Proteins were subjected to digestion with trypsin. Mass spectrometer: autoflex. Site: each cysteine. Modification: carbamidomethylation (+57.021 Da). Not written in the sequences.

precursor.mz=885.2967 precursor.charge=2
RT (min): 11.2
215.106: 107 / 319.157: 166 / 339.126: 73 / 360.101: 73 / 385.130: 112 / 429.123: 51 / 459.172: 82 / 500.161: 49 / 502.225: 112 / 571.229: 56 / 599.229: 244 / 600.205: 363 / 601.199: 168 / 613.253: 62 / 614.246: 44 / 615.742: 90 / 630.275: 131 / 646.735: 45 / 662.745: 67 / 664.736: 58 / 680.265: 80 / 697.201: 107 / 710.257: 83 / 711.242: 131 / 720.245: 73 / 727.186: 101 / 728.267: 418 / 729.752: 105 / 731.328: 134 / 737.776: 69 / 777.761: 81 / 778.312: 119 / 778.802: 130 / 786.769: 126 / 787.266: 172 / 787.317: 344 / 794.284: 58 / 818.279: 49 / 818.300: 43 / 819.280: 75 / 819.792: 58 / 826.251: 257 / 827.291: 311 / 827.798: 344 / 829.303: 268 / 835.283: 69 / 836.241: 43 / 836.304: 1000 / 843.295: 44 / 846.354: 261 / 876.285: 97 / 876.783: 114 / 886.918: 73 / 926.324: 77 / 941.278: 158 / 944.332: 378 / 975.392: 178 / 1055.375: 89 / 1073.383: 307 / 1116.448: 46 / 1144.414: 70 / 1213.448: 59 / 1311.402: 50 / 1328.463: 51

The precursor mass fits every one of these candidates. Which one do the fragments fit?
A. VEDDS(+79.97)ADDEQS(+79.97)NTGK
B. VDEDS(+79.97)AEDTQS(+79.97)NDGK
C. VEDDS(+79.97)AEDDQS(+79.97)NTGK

Option B, VDEDS(+79.97)AEDTQS(+79.97)NDGK. Tally of matched b and y ions: 5 for A, 13 for B and 9 for C.

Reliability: 0.99
Ions assigned: {"p-H3PO4++": 836.304, "y6": 728.267, "y8": 944.332, "y5": 600.205, "y9": 1073.383, "y7": 829.303, "y8-H3PO4": 846.354, "b7": 826.251, "b6-H3PO4": 599.229, "y9-H3PO4": 975.392, "y14-H3PO4++ isotope": 787.266, "y3": 319.157, "b8": 941.278, "y7-H3PO4": 731.328, "y6-NH3": 711.242, "y6-H3PO4": 630.275, "y14-H3PO4++": 786.769, "p-NH3++": 876.783, "y5-H3PO4": 502.225, "b2": 215.106, "b6": 697.201, "p-H2O++": 876.285, "y9-H2O": 1055.375, "y6-H2O": 710.257, "b4": 459.172, "y8-H2O": 926.324, "int(DED)": 360.101, "y10": 1144.414, "y11-H3PO4": 1213.448, "y12-H3PO4++": 664.736, "y12-H3PO4": 1328.463, "y11": 1311.402, "b8-H3PO4": 843.295}